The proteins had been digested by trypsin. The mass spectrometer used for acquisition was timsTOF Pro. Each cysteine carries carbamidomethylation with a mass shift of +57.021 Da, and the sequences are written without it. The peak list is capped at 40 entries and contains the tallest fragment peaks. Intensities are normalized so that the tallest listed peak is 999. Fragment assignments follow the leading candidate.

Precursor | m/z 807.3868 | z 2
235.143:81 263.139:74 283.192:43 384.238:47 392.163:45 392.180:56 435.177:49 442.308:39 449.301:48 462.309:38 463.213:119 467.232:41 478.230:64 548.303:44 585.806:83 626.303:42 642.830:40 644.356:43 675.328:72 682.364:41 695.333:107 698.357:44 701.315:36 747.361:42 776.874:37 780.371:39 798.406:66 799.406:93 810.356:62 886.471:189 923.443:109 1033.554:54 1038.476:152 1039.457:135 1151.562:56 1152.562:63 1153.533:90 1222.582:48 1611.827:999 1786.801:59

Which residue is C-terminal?
The residue is arginine (R).

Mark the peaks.
y3+ +EYR 467.232
y5+ +VE 695.333
y6+ +D 810.356
y7+ +L 923.443
y8+ +D 1038.476
y9+ +I 1151.562
y10+ +A 1222.582
b2+ +VY 263.139
b3+ +E 392.180
b4+ +A 463.213
a2+ 235.143
y9+ M+1 1152.562

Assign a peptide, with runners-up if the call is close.
  VYEAIDLDVEEYR | confident, 99%

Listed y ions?
y3, y5, y6, y7, y8, y9 and y10.

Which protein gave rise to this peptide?
Carnosine dipeptidase 1 (CNDP1, F1MWP9), residues 309 to 321.

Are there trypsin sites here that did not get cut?
Count: 0.

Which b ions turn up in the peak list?
b2, b3 and b4.